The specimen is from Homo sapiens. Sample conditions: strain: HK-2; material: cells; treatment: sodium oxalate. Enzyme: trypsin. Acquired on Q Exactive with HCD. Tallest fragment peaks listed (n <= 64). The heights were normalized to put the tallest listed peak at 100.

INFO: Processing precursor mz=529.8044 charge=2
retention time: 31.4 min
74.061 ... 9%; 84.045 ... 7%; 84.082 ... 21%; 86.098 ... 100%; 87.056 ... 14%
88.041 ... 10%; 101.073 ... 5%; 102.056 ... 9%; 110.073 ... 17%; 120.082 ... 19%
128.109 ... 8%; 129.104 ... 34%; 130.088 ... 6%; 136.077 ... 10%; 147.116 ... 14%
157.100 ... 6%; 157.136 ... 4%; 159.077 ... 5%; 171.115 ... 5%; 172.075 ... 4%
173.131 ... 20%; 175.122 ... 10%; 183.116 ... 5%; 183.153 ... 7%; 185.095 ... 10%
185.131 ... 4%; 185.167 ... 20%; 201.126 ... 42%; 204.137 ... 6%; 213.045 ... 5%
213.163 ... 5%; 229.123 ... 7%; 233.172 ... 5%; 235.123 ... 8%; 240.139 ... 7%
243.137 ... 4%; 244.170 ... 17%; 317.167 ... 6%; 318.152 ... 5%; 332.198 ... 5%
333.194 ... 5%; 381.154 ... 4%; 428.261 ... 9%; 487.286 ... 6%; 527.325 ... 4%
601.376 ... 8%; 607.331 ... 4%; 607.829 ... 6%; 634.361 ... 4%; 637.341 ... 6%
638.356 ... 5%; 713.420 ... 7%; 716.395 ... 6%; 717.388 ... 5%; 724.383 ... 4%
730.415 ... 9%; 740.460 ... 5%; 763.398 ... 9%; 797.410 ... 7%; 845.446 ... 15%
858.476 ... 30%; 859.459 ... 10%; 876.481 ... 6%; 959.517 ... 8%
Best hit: VTGAEALLER
Match confidence: very strong
Monoisotopic mass: 1057.5768 Da | Explained intensity: 38% | Bond coverage: 5 of 9 | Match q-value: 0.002 | Protein match: Spectrin alpha chain, non-erythrocytic 1 (SPTAN1, Q13813) | Organism: Homo sapiens | Specificity: one end was not made by the enzyme | Residues whose order the peaks leave open: G3-A4, A6-E9
Identified fragments:
  86.098 imm L/I
  201.126 b2
  858.476 y8
  173.131 a2
  175.122 y1
  74.061 imm T
  730.415 y6
  102.056 imm E
  601.376 y5
  959.517 y9
  84.045 imm E-H2O
  240.139 b3-H2O
  183.116 b2-H2O